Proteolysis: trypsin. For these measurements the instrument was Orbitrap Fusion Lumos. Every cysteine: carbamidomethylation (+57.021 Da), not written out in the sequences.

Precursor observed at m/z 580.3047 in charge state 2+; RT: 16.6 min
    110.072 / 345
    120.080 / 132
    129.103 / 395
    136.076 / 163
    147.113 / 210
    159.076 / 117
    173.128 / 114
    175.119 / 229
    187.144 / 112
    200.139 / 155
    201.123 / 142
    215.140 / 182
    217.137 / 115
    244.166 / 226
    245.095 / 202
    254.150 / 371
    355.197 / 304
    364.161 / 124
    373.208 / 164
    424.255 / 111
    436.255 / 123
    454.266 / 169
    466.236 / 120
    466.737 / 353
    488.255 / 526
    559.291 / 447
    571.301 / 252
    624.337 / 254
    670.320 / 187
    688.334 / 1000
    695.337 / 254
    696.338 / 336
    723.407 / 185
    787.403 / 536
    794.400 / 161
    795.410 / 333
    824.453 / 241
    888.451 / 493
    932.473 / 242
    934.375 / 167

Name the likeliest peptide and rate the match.
* GTLTVEAPM[+15.9949]PK (confidence 99%)

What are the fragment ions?
129.103 y1-H2O, 147.113 y1, 159.076 b2, 173.128 int TV-CO, 187.144 int TL-CO, 201.123 int TV, 215.140 int TL, 244.166 y2, 245.095 int PM[+15.9949], 254.150 b3-H2O, 355.197 b4-H2O, 373.208 b4, 424.255 y4-CH4SO, 454.266 b5-H2O, 488.255 y4, 559.291 y5, 571.301 p-H2O²⁺, 624.337 y6-CH4SO, 670.320 y6-H2O, 688.334 y6, 723.407 y7-CH4SO, 787.403 y7, 824.453 y8-CH4SO, 888.451 y8

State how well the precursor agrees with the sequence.
The calculated m/z is 580.3050, so the error is -0.5 ppm.

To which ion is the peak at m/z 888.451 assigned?
The signal at m/z 888.451 is annotated y8: the last 8 residues (TVEAPMPK), charge 1+.

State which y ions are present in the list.
y1, y2, y4, y5, y6, y7 and y8.

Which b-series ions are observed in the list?
b2 and b4.